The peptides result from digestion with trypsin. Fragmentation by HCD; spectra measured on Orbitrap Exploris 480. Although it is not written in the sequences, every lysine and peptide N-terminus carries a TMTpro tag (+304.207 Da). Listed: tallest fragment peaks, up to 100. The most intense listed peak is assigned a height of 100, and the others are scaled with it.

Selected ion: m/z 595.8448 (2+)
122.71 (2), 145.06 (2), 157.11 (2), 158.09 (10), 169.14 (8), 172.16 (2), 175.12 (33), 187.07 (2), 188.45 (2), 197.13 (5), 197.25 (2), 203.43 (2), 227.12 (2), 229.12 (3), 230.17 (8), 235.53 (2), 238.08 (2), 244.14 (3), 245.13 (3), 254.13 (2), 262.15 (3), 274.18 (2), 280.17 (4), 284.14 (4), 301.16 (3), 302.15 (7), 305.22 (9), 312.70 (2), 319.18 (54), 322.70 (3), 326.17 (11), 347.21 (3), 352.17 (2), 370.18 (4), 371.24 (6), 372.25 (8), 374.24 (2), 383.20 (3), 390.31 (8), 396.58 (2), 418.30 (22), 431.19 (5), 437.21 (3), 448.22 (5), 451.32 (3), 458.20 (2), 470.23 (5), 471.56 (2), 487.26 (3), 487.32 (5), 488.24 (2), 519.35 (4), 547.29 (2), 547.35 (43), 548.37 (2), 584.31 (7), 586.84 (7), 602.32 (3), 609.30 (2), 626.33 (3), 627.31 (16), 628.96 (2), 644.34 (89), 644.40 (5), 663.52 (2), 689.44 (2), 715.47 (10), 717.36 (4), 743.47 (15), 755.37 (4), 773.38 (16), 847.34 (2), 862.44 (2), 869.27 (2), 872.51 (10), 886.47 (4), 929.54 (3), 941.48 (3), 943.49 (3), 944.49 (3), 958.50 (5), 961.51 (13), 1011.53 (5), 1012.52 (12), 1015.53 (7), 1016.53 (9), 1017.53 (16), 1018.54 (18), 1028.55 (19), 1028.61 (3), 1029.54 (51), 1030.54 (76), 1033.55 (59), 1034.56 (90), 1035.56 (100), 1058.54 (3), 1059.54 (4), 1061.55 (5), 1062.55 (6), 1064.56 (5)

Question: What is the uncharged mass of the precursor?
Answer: The value is 1189.675 Da, the product of (m/z − 1.00728) and 2.

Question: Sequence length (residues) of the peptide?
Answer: A total of 8 residues.

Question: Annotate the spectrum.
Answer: {"y1 +R": 175.12, "y2 +S": 262.15, "y3 +G": 319.18, "y4 +E": 448.22, "y5 +V": 547.29, "y6 +P": 644.34, "y7 +E": 773.38, "b1 +I": 418.30, "b2 +E": 547.35, "b3 +P": 644.40, "b4 +V": 743.47, "b5 +E": 872.51, "b6 +G": 929.54, "y1-H2O": 157.11, "y1-NH3": 158.09, "y2-H2O": 244.14, "y2-NH3": 245.13, "y3-H2O": 301.16, "y3-NH3": 302.15, "y4-NH3": 431.19, "y6-H2O": 626.33, "y6-NH3": 627.31, "y7-H2O": 755.37, "a1": 390.31, "a2": 519.35, "a4": 715.47, "precursor-H2O 2+": 586.84, "EPV internal": 326.17, "PVEG internal": 383.20, "PVEGS internal": 470.23, "whole tag": 305.22}

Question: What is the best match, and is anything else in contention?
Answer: IEPVEGSR (confidence 99%)

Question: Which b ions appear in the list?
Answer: b1, b2, b3, b4, b5 and b6.

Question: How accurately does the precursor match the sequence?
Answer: The mass error is +10.3 ppm, as the calculated m/z is 595.8386.